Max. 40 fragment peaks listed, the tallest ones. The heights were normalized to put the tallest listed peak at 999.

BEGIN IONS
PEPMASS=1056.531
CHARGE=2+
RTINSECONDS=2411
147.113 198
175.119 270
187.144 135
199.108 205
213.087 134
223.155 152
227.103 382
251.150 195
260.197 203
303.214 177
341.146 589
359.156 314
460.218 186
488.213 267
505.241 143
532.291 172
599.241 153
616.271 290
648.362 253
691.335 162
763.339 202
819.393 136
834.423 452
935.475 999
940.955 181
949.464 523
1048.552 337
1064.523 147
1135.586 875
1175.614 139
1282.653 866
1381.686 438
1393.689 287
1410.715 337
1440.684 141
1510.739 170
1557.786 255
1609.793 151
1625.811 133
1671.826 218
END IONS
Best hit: LTPENFQFSITGESSDVLK [confident]
Share of listed intensity explained: 70%
Bonds covered: 12 of 18
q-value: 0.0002
Observed mass: 2111.047 Da
Residues the ladder does not order: L1-T2, P3-E4, G12-E13, S14-V17
Annotated peaks: y1 = 147.113, a2 = 187.144, internal TP = 199.108, internal PE = 227.103, y2 = 260.197, internal PEN = 341.146, internal PENF = 488.213, internal PENFQ = 616.271, y6 = 648.362, internal PENFQF = 763.339, y8 = 834.423, y9 = 935.475, y17-NH3²⁺ = 940.955, y17²⁺ = 949.464, y10 = 1048.552, y11 = 1135.586, y12 = 1282.653, y13-NH3 = 1393.689, y13 = 1410.715, y14 = 1557.786, y15 = 1671.826

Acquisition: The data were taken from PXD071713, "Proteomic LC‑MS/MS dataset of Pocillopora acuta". The sample was sourced from Pocillopora acuta. Conditions of this sample: material: whole larvae (pool of 10); time: stage 4 settler. For digestion, trypsin was used. Acquired on Q Exactive HF with HCD.